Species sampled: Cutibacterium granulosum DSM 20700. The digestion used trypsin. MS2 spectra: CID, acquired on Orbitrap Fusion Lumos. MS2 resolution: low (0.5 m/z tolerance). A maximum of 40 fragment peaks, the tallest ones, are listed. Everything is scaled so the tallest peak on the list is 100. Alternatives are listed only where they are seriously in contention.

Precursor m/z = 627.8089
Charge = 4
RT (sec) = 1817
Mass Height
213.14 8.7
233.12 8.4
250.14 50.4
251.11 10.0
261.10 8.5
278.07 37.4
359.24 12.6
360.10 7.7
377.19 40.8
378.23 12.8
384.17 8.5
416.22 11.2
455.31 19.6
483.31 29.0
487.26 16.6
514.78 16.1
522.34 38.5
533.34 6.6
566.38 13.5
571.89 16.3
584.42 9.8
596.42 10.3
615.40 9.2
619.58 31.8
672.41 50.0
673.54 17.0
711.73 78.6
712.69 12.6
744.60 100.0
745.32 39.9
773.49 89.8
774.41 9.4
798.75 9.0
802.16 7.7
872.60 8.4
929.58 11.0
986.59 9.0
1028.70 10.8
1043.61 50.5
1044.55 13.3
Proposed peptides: unidentified
Observed mass: 2507.206 Da